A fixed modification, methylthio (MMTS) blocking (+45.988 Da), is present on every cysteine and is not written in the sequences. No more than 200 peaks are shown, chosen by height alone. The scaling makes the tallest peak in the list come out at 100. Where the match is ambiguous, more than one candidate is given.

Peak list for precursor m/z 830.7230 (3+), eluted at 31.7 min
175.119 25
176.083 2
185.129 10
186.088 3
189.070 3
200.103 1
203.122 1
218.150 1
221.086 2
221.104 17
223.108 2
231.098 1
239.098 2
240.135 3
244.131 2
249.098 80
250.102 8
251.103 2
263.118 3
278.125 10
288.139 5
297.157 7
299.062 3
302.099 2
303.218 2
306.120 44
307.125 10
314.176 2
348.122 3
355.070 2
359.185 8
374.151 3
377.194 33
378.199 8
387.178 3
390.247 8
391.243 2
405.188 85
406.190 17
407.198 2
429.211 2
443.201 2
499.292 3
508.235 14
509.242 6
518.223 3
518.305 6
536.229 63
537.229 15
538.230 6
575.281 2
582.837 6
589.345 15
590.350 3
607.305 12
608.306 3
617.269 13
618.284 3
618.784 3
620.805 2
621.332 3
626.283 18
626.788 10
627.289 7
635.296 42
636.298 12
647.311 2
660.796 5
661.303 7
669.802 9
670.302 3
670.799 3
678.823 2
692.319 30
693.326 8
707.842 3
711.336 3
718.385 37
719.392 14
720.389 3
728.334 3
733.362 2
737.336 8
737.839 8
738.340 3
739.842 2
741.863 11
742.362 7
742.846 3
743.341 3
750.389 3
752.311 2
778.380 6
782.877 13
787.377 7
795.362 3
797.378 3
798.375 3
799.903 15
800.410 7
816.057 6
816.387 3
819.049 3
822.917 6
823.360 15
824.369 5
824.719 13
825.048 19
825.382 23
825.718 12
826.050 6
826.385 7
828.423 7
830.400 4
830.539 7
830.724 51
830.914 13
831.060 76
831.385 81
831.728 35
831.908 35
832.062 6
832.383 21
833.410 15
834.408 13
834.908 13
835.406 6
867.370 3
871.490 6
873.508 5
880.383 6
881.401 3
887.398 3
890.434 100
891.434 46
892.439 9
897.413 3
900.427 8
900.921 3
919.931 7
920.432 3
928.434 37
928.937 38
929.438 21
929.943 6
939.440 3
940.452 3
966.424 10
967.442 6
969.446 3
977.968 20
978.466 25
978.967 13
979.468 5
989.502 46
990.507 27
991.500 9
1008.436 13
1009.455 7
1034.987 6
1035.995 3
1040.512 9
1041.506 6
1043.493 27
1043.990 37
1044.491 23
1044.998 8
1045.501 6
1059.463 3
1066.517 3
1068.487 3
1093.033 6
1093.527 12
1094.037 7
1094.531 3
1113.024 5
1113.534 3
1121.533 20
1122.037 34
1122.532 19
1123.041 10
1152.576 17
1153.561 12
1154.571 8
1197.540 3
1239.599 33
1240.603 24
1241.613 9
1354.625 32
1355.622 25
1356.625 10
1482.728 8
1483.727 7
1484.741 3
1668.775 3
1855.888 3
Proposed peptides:
  HQ[Ammonia-loss]GVMVGMGQKDSYVGDEAQSKR (confidence 75%)
Observed mass: 2489.147 Da
Labelled peaks: 890.43 (y8), 405.19 (b4), 249.10 (b2), 831.06 (prec^3 isotope), 536.23 (b5), 830.72 (prec^3), 891.43 (y8 isotope), 989.50 (y9), 306.12 (b3), 635.30 (b6), 928.94 (y17^2 isotope), 1043.99 (y19^2 isotope), 928.43 (y17^2), 718.39 (y6), 1122.04 (y21^2 isotope), 1239.60 (y11), 377.19 (a4), 1354.63 (y12), 692.32 (b7), 1043.49 (y19^2), 990.51 (y9 isotope), 1355.62 (y12 isotope), 978.47 (y18^2 isotope), 175.12 (y1), 1240.60 (y11 isotope), 1044.49 (y19^2 2nd isotope), 825.38 (prec-H2O^3 2nd isotope), 929.44 (y17^2 2nd isotope), 977.97 (y18^2), 1121.53 (y21^2), 1122.53 (y21^2 2nd isotope), 825.05 (prec-H2O^3 isotope), 626.28 (b12^2), 1152.58 (y10), 221.10 (a2), 406.19 (b4 isotope), 537.23 (b5 isotope), 823.36 (b8), 589.35 (y5), 833.41 (y7), 719.39 (y6 isotope), 508.24 (a5), 1008.44 (b10), 824.72 (prec-H2O^3), 834.41 (y7 isotope), 978.97 (y18^2 2nd isotope), 636.30 (b6 isotope), 825.72 (prec-H2O^3 3rd isotope), 1093.53 (y20^2 isotope), 607.31 (a6), 741.86 (y13^2), 278.13 (a3), 1356.63 (y12 2nd isotope), 626.79 (b12^2 isotope), 1123.04 (y21^2 3rd isotope), 307.13 (b3 isotope), 892.44 (y8 2nd isotope), 1241.61 (y11 2nd isotope), 669.80 (b13^2), 693.33 (b7 isotope), 390.25 (y3), 1482.73 (y13), 1045.00 (y19^2 3rd isotope), 378.20 (a4 isotope), 250.10 (b2 isotope), 661.30 (b13-H2O^2 isotope), 742.36 (y13^2 isotope), 627.29 (b12^2 2nd isotope), 1483.73 (y13 isotope), 1094.04 (y20^2 2nd isotope), 880.38 (b9), 835.41 (y7 2nd isotope), 929.94 (y17^2 3rd isotope), 538.23 (b5 2nd isotope), 509.24 (a5 isotope), 518.31 (y4), 1093.03 (y20^2), 1113.02 (y21-NH3^2), 288.14 (internal GVM), 824.37 (b8 isotope), 979.47 (y18^2 3rd isotope), 660.80 (b13-H2O^2), 387.18 (b4-H2O), 608.31 (a6 isotope), 797.38 (y14-NH3^2), 670.80 (b13^2 2nd isotope), 374.15 (internal GMGQ), 1484.74 (y13 2nd isotope), 795.36 (a8), 189.07 (internal GM), 186.09 (internal GQ), 720.39 (y6 2nd isotope), 590.35 (y5 isotope), 1113.53 (y21-NH3^2 isotope), 670.30 (b13^2 isotope), 518.22 (b5-H2O), 1094.53 (y20^2 3rd isotope), 244.13 (internal KD), 429.21 (internal GQKD), 223.11 (internal SY-CO), 251.10 (internal SY), 302.10 (internal GDE), 200.10 (internal AQ)

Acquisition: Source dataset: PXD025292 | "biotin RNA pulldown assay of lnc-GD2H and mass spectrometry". The analysed material came from Mus musculus. Conditions of this sample: strain: C2C12; material: myoblast cell protein extract; treatment: biotinylated lnc-GD2H RNA pulldown; extract: streptavidin RNA pulldown, excised gel band. Enzymatic digestion was performed using trypsin. Spectra from Q Exactive.